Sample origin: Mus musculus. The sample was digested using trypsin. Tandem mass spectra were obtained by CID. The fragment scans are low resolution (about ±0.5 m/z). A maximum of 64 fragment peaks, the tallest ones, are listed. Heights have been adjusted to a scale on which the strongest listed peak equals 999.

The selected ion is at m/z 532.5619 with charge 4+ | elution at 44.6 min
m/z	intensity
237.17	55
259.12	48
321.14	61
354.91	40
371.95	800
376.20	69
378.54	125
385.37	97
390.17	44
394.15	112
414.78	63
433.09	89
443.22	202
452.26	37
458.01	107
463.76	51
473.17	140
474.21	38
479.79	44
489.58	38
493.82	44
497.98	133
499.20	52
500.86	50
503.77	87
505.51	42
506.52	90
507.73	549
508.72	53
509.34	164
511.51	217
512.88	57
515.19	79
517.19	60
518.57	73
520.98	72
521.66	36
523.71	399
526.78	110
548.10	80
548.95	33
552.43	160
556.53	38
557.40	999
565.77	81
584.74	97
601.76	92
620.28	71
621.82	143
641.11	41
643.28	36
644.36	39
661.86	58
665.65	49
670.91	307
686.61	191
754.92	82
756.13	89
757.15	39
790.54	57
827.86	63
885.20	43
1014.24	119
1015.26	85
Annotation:
376.20	y1
473.17	y2
371.95	y6+++
621.82	y7++
686.61	y8++
458.01	b2
643.28	b4
756.13	b5
378.54	b5++
885.20	b6
443.22	b6++
1014.24	b7
507.73	b7++
584.74	b9++
827.86	b11++
557.40	y6++ or y11+++
474.21	y2 isotope
757.15	b5 isotope
1015.26	b7 isotope
Peptide matches:
#1 (tmt)-IDQGLEEPGK(tmt)EPK(tmt) 99%
Modified residues: a TMT 6/10/11-plex tag on the N-terminus, a TMT 6/10/11-plex tag on K10 and a TMT 6/10/11-plex tag on K13 | Formula: C86[13C]12H162N19[15N]3O29 | Theoretical neutral mass: 2126.2192 Da | Intensity explained: 51% | Cleavages seen: 8 of 12 | Protein: Nestin (Nes, Q6P5H2) | Protein positions: 1390-1402 | Protein's organism: Mus musculus | Precursor neutral mass: 2126.218 Da | Order not shown by the fragments: I1-D2, Q3-G4, P8-G9, K10-E11